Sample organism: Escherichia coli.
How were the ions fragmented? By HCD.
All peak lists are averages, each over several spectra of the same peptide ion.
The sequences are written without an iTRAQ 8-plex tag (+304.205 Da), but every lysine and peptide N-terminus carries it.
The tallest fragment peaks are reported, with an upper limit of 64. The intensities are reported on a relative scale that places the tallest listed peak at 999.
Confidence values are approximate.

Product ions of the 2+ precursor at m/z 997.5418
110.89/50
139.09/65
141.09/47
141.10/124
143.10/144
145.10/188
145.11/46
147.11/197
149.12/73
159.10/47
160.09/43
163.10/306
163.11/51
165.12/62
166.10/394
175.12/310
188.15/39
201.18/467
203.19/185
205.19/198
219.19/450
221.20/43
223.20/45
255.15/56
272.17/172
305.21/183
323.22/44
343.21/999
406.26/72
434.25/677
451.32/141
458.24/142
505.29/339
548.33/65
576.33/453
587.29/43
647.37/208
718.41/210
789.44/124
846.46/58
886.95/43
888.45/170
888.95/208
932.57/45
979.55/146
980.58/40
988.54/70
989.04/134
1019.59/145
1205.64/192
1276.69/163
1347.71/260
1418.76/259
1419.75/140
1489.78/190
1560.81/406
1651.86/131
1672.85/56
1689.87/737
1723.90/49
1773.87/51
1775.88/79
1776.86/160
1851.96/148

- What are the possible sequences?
  1. EAAAAAGEKEDAPR (0.99)

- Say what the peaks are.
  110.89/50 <?>
139.09/65 <?>
141.09/47 <?>
141.10/124 <?>
143.10/144 <?>
145.10/188 <?>
145.11/46 <?>
147.11/197 <?>
149.12/73 <?>
159.10/47 <?>
160.09/43 <?>
163.10/306 <?>
163.11/51 <?>
165.12/62 <?>
166.10/394 <?>
175.12/310 <y1>
188.15/39 <?>
201.18/467 <?>
203.19/185 <?>
205.19/198 <?>
219.19/450 <?>
221.20/43 <?>
223.20/45 <?>
255.15/56 <y2-17>
272.17/172 <y2>
305.21/183 <intact tag>
323.22/44 <?>
343.21/999 <y3>
406.26/72 <a1>
434.25/677 <b1>
451.32/141 <?>
458.24/142 <y4>
505.29/339 <b2>
548.33/65 <a3>
576.33/453 <b3>
587.29/43 <y5>
647.37/208 <b4>
718.41/210 <b5>
789.44/124 <b6>
846.46/58 <b7>
886.95/43 <?>
888.45/170 <?>
888.95/208 <?>
932.57/45 <?>
979.55/146 <?>
980.58/40 <?>
988.54/70 <precursor-18(2+)>
989.04/134 <precursor-17(2+)>
1019.59/145 <y6>
1205.64/192 <y8>
1276.69/163 <y9>
1347.71/260 <y10>
1418.76/259 <y11>
1419.75/140 <y11 isotope>
1489.78/190 <y12>
1560.81/406 <y13>
1651.86/131 <b11>
1672.85/56 <?>
1689.87/737 <?>
1723.90/49 <?>
1773.87/51 <?>
1775.88/79 <?>
1776.86/160 <?>
1851.96/148 <?>

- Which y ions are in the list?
  y1, y2, y3, y4, y5, y6, y8, y9, y10, y11, y12 and y13.

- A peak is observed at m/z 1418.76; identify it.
  m/z 1418.76 is y11: the last 11 residues (AAAGEKEDAPR), charge 1+.

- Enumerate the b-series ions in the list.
  b1, b2, b3, b4, b5, b6, b7 and b11.